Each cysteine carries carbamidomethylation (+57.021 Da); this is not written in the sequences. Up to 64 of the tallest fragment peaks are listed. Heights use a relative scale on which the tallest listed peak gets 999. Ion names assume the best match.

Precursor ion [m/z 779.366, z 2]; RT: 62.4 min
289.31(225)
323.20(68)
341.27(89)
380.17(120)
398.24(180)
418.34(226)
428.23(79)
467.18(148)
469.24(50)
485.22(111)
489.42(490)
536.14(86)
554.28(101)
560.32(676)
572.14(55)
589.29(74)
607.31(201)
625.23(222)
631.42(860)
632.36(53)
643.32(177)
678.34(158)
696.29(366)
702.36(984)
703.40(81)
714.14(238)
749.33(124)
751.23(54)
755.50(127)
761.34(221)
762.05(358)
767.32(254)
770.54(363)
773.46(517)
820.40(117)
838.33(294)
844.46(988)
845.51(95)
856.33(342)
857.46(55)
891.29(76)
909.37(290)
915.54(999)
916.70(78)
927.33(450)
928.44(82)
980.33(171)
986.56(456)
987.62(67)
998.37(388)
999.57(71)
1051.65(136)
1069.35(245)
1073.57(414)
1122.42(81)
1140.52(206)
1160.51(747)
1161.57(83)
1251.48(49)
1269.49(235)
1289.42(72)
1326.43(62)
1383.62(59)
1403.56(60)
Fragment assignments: 289.31 y_3, 418.34 y_4, 489.42 y_5, 560.32 y_6, 631.42 y_7, 702.36 y_8, 773.46 y_9, 844.46 y_10, 915.54 y_11, 986.56 y_12, 1073.57 y_13, 1160.51 y_14, 1403.56 y_17, 751.23 y_18^2+, 398.24 b_5, 485.22 b_6, 572.14 b_7, 643.32 b_8, 714.14 b_9, 856.33 b_11, 927.33 b_12, 998.37 b_13, 1069.35 b_14, 1140.52 b_15, 1269.49 b_16, 1326.43 b_17, 1383.62 b_18, 755.50 y_9-18, 380.17 b_5-18, 467.18 b_6-18, 554.28 b_7-18, 625.23 b_8-18, 696.29 b_9-18, 767.32 b_10-18, 838.33 b_11-18, 909.37 b_12-18, 1051.65 b_14-18, 1122.42 b_15-18, 1251.48 b_16-18, 770.54 p-18^2+, 632.36 y_7 iso1, 703.40 y_8 iso1, 845.51 y_10 iso1, 857.46 b_11 iso1, 916.70 y_11 iso1, 928.44 b_12 iso1, 987.62 y_12 iso1, 1161.57 y_14 iso1
Best candidate: GPGGESSAAAAAAAAEGGR - 0.99
Modified residues: none
Elemental formula: C61H100N22O26
Bond coverage: 16 of 18
Protein: Major ampullate spidroin 3B variant 1 (MaSp3B1, A0A8X6WL15)
Taxon: Trichonephila clavipes

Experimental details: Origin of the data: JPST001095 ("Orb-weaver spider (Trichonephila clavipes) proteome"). The sample material stems from Trichonephila clavipes. Dragline silk proteins analysed by LC-MS/MS on an LTQ Orbitrap. Recorded for this sample: material: dragline silk. The protease here was trypsin. The experiment used LTQ Orbitrap as its mass spectrometer. Fragment tolerance: 0.5 m/z.